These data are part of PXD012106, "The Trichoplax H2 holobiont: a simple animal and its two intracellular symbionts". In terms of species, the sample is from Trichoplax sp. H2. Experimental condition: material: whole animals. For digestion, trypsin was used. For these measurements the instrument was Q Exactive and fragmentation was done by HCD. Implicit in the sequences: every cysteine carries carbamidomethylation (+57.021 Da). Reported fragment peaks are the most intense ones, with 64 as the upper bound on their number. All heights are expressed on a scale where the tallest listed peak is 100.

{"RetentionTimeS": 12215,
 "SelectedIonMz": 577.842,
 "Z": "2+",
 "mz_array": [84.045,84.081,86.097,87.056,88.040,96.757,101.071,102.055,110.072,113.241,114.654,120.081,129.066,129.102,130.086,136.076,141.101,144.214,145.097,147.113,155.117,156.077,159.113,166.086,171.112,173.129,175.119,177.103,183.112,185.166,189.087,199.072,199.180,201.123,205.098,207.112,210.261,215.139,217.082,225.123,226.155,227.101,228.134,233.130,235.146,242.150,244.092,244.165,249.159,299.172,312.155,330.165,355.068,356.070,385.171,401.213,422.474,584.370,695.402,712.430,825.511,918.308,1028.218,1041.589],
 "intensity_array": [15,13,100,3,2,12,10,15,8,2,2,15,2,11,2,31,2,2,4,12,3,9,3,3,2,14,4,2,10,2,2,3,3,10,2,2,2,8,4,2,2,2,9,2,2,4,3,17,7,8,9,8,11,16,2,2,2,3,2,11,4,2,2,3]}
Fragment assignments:
147.11 → y1
244.17 → y2
584.37 → y5
712.43 → y6
825.51 → y7
1041.59 → y9
201.12 → b2
330.17 → b3
129.10 → y1-H2O
130.09 → y1-NH3
226.16 → y2-H2O
695.40 → y6-NH3
183.11 → b2-H2O
312.16 → b3-H2O
173.13 → a2
189.09 → SE-CO internal
199.07 → SE-H2O internal
217.08 → SE internal
228.13 → LN internal
242.15 → IQ internal
84.05 → imm(E-H2O)
84.08 → imm(K-NH3)
86.10 → imm(L/I)
87.06 → imm(N)
101.07 → imm(Q)
102.06 → imm(E)
Putative peptide: LSEIQLNLPK
Confidence in the match: confident
Mods: none
Calculated mass: 1153.6707 Da
Backbone bonds with an ion: 7 of 9
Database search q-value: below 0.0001